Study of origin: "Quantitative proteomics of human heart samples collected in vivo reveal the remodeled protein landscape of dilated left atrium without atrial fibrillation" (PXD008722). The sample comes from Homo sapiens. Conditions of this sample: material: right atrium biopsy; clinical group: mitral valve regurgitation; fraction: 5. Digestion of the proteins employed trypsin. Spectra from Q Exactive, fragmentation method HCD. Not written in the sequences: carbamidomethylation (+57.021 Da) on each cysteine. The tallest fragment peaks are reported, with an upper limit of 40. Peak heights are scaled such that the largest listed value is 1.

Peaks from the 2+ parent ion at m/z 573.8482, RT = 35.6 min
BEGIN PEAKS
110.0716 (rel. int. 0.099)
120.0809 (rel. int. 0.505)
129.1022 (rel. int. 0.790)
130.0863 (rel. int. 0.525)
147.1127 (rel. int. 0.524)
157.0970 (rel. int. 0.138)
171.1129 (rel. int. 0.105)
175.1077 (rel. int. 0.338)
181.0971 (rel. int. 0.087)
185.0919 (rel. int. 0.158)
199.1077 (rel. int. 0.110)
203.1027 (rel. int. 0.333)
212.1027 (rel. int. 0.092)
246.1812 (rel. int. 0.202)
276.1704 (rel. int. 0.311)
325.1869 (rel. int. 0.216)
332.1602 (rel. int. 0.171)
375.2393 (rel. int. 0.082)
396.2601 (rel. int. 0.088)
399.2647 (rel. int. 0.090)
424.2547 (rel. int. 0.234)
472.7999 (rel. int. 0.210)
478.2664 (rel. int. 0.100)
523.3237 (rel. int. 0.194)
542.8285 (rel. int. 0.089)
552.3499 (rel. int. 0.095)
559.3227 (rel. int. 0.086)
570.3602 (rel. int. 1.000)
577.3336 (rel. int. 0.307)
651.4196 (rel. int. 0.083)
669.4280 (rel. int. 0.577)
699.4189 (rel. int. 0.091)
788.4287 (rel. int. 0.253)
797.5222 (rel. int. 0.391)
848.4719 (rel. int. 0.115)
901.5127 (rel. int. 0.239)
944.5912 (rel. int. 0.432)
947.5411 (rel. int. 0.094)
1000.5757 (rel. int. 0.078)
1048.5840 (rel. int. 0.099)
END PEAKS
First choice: TTFKVPNLVK
Estimated confidence: 0.99
Mods: none; Chemical formula: C54H91N13O14; Theoretical neutral mass: 1145.6808 Da; Precursor mass error: +0.9 ppm; Share of listed intensity explained: 87%; Bonds covered: 8 of 9; Protein: Titin (TTN, Q8WZ42); Order not fixed by the main ion series: P6-N7
Peak identities:
147.1127	y1
246.1812	y2
570.3602	y5
669.4280	y6
797.5222	y7
399.2647	y7++
944.5912	y8
472.7999	y8++
523.3237	y9++
203.1027	b2
478.2664	b4
577.3336	b5
788.4287	b7
901.5127	b8
1000.5757	b9
129.1022	y1-H2O
130.0863	y1-NH3
185.0919	b2-H2O
332.1602	b3-H2O
559.3227	b5-H2O
175.1077	a2
212.1027	int PN
276.1704	int FK
325.1869	int PNL
375.2393	int FKV
424.2547	int VPNL
120.0809	Imm-F